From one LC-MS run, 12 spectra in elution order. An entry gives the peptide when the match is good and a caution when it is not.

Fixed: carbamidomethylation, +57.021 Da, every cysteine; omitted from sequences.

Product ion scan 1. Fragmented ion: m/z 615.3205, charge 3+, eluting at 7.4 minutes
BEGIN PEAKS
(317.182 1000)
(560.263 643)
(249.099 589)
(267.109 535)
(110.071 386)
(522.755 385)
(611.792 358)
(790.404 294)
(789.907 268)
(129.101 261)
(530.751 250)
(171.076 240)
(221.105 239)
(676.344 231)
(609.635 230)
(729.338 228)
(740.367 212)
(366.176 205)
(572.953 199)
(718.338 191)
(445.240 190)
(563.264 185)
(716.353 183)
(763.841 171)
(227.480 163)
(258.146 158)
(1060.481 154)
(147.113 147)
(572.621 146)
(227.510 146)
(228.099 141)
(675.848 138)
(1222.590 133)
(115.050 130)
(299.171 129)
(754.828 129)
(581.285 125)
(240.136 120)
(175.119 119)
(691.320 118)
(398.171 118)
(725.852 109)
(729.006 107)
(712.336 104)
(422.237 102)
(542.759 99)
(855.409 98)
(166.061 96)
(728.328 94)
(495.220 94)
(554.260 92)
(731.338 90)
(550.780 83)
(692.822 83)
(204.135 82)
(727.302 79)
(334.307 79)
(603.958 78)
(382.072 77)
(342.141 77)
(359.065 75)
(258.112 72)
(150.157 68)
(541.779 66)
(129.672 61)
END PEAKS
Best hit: no reliable match

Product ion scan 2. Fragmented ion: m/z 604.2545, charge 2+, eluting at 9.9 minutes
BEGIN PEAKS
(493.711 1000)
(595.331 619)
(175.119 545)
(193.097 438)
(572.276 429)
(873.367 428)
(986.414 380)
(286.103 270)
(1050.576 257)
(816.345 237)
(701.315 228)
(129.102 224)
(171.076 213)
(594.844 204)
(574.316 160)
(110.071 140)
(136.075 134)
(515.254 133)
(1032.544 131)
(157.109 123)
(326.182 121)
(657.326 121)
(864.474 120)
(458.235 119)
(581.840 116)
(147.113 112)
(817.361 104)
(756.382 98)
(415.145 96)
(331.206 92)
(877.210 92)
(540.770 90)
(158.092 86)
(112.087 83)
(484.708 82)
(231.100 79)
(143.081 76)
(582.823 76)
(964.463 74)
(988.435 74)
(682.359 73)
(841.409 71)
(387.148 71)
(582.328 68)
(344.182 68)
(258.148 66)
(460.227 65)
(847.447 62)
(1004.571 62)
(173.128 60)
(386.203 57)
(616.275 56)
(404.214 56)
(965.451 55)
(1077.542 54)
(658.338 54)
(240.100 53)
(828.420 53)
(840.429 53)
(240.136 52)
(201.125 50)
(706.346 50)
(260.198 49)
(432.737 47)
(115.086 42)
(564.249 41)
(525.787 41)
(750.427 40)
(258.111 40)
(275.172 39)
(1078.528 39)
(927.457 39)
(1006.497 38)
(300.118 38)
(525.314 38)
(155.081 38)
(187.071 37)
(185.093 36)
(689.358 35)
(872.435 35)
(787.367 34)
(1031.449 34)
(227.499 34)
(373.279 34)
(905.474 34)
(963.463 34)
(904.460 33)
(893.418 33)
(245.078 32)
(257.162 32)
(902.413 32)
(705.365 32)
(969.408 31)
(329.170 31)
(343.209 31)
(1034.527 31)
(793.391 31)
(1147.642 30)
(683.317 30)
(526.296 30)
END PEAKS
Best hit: none found

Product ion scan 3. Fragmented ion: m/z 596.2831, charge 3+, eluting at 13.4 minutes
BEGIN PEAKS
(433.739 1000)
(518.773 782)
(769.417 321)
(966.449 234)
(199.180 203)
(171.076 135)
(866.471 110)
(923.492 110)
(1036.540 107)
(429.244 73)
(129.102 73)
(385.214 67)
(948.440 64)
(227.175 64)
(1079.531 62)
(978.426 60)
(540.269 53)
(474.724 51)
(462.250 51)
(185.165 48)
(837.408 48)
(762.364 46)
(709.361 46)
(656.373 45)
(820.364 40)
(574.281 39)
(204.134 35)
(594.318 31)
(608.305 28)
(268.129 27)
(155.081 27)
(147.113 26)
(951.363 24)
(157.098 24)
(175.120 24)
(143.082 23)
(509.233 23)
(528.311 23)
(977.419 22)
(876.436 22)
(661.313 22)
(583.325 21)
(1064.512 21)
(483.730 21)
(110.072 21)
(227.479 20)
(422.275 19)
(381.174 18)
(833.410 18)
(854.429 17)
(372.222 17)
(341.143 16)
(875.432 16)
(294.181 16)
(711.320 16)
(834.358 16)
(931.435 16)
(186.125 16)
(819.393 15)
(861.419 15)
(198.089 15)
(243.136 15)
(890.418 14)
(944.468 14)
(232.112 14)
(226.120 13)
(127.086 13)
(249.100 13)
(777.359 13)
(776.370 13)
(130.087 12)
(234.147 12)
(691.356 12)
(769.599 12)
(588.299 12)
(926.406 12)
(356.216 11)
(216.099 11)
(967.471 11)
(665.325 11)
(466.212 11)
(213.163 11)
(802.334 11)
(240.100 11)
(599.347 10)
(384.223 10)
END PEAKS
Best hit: unassigned

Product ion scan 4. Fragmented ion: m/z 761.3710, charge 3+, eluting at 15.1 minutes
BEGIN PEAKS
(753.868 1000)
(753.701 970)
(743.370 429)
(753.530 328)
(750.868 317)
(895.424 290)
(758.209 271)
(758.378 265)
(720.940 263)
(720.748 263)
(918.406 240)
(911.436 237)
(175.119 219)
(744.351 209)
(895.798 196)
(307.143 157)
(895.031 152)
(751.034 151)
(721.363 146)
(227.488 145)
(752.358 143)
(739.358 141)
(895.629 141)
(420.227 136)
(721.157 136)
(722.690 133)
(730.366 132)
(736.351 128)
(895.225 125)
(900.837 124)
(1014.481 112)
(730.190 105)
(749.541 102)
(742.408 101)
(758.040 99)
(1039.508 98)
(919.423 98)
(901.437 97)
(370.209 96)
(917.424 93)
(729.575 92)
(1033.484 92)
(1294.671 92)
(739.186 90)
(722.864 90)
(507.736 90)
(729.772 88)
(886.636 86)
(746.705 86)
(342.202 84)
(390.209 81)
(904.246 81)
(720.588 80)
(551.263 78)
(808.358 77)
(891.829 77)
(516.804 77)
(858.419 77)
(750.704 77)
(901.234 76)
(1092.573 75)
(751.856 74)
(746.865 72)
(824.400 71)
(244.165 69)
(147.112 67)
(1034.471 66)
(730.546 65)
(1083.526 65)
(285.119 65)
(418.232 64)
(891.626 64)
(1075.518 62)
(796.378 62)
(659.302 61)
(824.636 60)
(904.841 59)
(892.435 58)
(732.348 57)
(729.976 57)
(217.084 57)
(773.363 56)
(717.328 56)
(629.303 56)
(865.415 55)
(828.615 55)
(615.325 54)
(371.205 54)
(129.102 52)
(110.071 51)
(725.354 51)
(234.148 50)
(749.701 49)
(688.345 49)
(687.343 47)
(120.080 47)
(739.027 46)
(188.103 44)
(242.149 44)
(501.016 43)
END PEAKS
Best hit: not identified

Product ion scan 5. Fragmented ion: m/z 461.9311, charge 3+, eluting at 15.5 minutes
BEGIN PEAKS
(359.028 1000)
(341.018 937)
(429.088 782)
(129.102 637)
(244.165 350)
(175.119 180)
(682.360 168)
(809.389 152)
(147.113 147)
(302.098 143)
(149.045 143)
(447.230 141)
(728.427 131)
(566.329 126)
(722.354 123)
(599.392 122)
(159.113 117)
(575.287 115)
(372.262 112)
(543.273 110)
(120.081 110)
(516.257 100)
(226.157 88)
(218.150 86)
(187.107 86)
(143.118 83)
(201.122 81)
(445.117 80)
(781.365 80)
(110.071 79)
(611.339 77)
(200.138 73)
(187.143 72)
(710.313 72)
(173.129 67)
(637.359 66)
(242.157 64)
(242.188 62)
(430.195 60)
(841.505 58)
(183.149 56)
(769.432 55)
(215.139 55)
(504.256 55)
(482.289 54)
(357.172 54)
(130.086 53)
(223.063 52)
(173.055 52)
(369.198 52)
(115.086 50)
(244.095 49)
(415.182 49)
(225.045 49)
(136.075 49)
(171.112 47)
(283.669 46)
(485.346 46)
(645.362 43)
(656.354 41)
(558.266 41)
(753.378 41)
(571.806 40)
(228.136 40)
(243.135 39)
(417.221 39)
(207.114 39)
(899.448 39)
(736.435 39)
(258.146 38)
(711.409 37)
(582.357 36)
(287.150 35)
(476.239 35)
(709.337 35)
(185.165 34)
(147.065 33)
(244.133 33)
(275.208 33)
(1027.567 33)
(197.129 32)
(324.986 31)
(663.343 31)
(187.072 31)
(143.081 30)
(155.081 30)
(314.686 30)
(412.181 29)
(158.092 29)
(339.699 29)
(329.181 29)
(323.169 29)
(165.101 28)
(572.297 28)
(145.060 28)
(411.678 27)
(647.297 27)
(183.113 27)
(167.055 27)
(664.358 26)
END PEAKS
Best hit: no peptide assigned

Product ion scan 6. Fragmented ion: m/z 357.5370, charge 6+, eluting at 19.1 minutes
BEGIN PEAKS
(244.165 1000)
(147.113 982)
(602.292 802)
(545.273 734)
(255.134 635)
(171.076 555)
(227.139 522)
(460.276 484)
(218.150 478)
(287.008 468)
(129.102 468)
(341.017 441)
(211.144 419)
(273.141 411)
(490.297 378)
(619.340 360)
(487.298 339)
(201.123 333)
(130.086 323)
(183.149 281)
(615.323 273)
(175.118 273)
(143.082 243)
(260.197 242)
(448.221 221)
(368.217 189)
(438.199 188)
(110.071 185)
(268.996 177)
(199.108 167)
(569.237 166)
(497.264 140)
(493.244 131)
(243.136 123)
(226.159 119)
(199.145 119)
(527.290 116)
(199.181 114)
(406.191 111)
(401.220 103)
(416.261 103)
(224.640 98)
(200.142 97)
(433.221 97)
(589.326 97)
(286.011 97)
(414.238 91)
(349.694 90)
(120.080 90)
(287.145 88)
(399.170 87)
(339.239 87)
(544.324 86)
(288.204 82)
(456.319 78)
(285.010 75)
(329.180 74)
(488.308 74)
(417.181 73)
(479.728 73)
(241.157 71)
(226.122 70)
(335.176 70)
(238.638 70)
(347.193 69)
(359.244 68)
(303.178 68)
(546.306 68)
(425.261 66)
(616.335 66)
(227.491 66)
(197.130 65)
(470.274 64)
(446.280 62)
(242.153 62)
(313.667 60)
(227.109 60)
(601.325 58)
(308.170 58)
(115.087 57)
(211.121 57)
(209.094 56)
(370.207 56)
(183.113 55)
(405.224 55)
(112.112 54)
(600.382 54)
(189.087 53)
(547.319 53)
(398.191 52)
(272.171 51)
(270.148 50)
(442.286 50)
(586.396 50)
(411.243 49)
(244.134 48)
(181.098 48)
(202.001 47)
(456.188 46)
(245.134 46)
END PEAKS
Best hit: unassigned

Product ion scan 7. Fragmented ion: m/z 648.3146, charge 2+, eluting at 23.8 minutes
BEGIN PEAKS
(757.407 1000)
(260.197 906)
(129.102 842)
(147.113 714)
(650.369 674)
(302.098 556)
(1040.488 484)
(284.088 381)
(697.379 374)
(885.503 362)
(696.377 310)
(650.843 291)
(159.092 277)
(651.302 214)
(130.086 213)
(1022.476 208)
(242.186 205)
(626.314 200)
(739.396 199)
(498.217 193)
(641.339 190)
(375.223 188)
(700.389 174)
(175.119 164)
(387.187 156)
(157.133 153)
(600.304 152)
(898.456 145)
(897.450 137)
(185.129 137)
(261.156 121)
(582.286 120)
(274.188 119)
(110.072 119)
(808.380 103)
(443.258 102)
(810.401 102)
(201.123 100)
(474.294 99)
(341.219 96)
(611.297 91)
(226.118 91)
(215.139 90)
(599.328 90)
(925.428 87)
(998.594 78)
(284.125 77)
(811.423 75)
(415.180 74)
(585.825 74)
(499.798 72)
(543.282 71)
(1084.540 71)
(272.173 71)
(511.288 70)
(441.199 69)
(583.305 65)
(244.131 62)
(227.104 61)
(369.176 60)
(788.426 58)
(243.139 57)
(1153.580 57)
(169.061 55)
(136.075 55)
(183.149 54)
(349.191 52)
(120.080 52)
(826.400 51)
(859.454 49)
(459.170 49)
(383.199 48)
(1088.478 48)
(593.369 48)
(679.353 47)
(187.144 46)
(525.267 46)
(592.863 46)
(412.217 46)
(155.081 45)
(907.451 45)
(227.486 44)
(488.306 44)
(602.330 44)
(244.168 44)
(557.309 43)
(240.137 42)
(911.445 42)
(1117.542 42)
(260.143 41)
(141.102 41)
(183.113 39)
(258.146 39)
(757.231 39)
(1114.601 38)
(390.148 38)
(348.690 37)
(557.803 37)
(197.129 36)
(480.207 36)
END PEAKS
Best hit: none found

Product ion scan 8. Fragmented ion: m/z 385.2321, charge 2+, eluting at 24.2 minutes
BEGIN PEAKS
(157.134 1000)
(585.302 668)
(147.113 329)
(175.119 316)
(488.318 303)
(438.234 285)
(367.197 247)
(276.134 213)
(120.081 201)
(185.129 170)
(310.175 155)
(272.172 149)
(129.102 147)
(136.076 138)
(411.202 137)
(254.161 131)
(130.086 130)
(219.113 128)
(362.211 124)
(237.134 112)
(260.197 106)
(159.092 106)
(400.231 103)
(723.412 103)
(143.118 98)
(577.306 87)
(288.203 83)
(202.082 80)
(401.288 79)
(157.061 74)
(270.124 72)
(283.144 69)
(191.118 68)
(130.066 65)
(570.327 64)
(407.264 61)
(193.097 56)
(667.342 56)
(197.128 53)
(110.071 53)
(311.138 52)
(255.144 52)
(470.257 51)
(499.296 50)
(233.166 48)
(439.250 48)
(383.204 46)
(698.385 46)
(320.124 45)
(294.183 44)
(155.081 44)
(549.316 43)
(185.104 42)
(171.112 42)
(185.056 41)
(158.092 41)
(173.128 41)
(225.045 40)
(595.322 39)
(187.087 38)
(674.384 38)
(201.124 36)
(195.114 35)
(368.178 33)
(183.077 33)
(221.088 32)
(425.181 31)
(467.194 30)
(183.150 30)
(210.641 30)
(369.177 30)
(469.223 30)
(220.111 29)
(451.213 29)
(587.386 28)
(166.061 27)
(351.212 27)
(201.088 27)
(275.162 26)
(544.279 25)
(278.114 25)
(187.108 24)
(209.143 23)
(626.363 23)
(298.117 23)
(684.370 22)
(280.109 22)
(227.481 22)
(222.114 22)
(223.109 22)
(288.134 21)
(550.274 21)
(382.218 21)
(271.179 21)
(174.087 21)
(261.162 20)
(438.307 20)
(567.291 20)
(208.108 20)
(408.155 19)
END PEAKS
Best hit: no reliable match

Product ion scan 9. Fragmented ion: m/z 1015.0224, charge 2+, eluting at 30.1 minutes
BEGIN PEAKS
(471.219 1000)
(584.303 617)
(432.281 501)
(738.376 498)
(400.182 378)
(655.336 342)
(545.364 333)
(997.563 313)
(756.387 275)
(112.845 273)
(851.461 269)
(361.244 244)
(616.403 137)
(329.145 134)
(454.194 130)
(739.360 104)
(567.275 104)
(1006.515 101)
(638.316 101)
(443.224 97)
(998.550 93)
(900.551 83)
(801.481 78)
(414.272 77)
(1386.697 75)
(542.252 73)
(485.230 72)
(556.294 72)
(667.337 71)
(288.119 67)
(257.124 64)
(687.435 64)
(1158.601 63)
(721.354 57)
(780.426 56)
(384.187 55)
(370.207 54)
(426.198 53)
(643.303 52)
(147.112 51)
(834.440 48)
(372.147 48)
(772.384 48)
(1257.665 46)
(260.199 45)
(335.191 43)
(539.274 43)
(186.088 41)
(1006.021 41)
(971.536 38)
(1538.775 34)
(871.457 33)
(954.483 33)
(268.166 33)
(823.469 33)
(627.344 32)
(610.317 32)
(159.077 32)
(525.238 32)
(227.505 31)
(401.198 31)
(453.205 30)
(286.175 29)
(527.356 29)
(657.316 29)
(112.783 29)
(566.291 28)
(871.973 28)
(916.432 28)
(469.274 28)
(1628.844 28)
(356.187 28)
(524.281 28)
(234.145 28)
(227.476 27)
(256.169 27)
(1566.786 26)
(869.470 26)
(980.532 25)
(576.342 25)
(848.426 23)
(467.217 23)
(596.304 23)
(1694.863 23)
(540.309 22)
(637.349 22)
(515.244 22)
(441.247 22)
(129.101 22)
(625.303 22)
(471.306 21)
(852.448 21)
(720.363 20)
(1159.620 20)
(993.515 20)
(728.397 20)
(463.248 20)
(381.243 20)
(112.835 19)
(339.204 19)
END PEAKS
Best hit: unknown

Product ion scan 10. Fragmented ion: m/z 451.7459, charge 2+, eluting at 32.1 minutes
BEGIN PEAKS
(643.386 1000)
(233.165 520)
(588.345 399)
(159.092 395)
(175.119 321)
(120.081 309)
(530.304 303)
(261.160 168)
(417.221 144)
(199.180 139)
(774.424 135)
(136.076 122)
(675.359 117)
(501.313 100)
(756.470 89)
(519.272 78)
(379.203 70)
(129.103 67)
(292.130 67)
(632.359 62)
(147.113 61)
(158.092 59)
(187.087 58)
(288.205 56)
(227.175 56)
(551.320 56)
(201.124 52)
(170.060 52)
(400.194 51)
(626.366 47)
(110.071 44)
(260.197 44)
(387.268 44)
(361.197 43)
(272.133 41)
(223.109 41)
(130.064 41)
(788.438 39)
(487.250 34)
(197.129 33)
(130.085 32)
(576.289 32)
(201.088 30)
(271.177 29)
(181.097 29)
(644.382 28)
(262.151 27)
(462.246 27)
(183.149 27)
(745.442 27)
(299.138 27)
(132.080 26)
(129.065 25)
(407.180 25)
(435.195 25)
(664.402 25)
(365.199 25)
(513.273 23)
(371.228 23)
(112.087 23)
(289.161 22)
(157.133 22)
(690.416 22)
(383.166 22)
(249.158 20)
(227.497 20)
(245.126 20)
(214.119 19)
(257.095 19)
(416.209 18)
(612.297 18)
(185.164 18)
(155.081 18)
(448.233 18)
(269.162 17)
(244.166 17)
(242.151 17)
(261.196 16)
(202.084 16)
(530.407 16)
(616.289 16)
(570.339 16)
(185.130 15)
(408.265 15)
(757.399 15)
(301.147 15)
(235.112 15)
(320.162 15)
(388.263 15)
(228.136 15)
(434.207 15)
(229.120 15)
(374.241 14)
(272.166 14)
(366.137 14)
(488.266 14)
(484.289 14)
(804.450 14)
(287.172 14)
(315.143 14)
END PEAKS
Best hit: GAWSNVLR, probability 95%
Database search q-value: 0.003
Ion assignments: 112.087 -> immonium R-NH3, 129.065 -> b2, 158.092 -> y1-NH3, 159.092 -> immonium W, 175.119 -> y1, 271.177 -> y2-NH3, 288.205 -> y2, 301.147 -> internal SNV, 315.143 -> b3, 379.203 -> y6-NH3^2+, 387.268 -> y3, 484.289 -> y4-NH3, 501.313 -> y4, 570.339 -> y5-H2O, 588.345 -> y5, 757.399 -> y6-NH3, 774.424 -> y6
Probably mixed in: SKAEAEALYQIK (3+, m/z 450.92): 147.113 -> y1, 260.197 -> y2, 287.172 -> b3, 487.250 -> b5, 551.320 -> y4, 616.289 -> b6, 664.402 -> y5

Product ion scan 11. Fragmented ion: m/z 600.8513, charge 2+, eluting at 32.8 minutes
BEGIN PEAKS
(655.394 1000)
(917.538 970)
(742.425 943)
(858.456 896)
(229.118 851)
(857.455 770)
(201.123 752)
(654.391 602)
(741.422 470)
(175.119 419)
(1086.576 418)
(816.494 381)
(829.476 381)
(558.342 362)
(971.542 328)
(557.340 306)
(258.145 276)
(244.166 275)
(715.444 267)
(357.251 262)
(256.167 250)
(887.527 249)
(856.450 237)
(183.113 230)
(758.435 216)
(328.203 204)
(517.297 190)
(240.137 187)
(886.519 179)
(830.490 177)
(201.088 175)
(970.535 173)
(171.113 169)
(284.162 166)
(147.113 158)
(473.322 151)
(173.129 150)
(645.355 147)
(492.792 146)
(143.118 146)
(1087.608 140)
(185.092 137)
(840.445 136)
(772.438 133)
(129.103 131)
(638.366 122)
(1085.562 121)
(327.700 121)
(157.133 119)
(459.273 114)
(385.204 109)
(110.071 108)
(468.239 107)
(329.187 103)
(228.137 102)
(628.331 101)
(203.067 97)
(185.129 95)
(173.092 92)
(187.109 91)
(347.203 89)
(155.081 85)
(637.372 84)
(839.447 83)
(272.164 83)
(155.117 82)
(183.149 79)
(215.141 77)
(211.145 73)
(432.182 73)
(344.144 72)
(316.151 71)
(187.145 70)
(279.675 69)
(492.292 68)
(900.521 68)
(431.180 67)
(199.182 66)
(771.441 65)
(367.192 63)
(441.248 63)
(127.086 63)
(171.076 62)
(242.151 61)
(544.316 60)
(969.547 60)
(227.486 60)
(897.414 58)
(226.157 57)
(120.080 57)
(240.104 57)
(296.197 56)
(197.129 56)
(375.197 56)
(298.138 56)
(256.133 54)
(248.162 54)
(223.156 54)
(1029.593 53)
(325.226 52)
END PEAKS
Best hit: (+42.01)-AGITTIEAVKR, probability 75%
Ion assignments: 171.076 -> b2, 175.119 -> y1, 256.167 -> a3, 284.162 -> b3, 367.192 -> b4-H2O, 385.204 -> b4, 459.273 -> y8^2+, 468.239 -> b5-H2O, 473.322 -> y4, 715.444 -> y6, 816.494 -> y7, 900.521 -> y8-NH3, 917.538 -> y8

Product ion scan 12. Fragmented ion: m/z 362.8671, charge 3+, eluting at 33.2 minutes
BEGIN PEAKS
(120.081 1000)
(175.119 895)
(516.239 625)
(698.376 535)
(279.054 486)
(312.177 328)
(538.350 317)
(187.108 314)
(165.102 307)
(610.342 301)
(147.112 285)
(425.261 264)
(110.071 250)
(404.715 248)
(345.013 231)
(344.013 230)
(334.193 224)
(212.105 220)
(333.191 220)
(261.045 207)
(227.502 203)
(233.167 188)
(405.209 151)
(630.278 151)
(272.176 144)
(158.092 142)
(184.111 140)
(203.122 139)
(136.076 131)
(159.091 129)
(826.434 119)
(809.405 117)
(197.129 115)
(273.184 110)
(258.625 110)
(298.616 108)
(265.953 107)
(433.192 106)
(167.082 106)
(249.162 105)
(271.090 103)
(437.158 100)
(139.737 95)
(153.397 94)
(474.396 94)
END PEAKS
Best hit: LFQCLLHR, probability 98%
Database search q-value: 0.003
Ion assignments: 110.071 -> immonium H, 120.081 -> immonium F, 158.092 -> y1-NH3, 175.119 -> y1, 233.167 -> a2, 312.177 -> y2, 405.209 -> y6-NH3^2+, 425.261 -> y3, 538.350 -> y4, 698.376 -> y5, 809.405 -> y6-NH3, 826.434 -> y6

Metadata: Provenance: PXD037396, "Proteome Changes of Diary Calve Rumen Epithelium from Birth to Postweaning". Sample source (organism): Bos taurus. Protease for the digest: trypsin. How were the spectra acquired? On Q Exactive HF, using HCD.